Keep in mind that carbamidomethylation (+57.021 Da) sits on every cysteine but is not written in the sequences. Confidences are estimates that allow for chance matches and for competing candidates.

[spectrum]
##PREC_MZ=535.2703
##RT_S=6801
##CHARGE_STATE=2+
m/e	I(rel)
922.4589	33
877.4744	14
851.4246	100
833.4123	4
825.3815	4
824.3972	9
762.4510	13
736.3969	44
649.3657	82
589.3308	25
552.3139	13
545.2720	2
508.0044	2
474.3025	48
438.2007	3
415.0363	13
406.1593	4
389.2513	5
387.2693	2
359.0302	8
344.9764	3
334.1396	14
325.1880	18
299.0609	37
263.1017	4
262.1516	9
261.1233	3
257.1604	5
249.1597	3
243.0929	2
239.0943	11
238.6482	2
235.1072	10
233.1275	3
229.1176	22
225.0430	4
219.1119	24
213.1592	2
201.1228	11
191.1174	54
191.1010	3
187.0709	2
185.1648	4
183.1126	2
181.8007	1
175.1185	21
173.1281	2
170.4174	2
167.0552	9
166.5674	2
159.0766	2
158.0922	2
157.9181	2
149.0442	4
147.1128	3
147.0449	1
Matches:
1. FADFDSLVR [high, 99%]
Modifications: none
Chemical formula: C49H72N12O15
Error: +1.9 ppm
Share of listed intensity explained: 57%
Backbone bonds with an ion: 7 of 8
Protein match: 3-hxdroxyacyl-CoA dehydrogenase (B9G79_05835, A0A1Z3N6K4)
Position in protein: 47-55
Residues whose order the peaks leave open: L7-V8
Matched peaks:
158.0922: y1-NH3
159.0766: int AD-CO
173.1281: int SL-CO
175.1185: y1
183.1126: int SL-H2O
185.1648: int LV-CO
187.0709: int AD
191.1174: a2
201.1228: int SL
213.1592: int LV
219.1119: b2
235.1072: int DF-CO
257.1604: y2-NH3
263.1017: int DF
334.1396: b3
387.2693: y3
474.3025: y4
589.3308: y5
736.3969: y6
833.4123: y7-H2O
851.4246: y7
922.4589: y8

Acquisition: Sample conditions: organism: Bdellovibrio bacteriovorus; material: cells; extract: whole cell extract; method: Q Exactive, HCD, 120 min gradient. Digest: trypsin. Fragmented by HCD.